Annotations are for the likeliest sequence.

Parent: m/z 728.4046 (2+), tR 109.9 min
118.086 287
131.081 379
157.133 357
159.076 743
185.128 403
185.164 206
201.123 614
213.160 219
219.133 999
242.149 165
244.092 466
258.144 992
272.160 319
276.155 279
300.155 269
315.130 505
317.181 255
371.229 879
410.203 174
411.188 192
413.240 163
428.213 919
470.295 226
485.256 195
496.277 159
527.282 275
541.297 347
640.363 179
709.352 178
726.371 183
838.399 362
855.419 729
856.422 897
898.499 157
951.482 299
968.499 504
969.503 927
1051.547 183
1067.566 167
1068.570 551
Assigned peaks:
y1	118.09
internal-GT-CO	131.08
a2	157.13
internal-GT	159.08
b2	185.13
internal-IV-CO	185.16
y2-H2O	201.12
internal-IV	213.16
y2	219.13
internal-QL	242.15
internal-DQ	244.09
y3-H2O	258.14
a3	272.16
y3	276.16
b3	300.16
internal-ADQ	315.13
y4-H2O	371.23
b4-H2O	410.20
b4-NH3	411.19
internal-AEIV	413.24
b4	428.21
y5-H2O	470.30
b5	541.30
b7-NH3	709.35
b7	726.37
b8-NH3	838.40
b8	855.42
b9-NH3	951.48
b9	968.50
b10	1067.57
Peptide call: LADQLNAEIVLGTV [99%]
Elemental formula: C64H110N16O22
Calculated monoisotopic mass: 1454.7981 Da
Mass error: -2.3 ppm
Backbone bonds with an ion: 11 of 13
Measured neutral mass: 1454.795 Da
Specificity: one end was not made by the enzyme

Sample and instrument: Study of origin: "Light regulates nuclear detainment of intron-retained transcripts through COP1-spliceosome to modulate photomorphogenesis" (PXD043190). The sample was taken from Arabidopsis thaliana. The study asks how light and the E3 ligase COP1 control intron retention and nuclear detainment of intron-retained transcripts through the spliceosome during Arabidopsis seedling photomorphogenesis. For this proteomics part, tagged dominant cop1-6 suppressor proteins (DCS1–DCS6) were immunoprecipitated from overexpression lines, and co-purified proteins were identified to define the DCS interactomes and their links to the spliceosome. Experimental condition: genotype: DCS3 overexpression (HA tag); treatment: immunoprecipitation bait DCS3 (HA tag). Protease: trypsin. For these measurements the instrument was Orbitrap Fusion and fragmentation was done by HCD.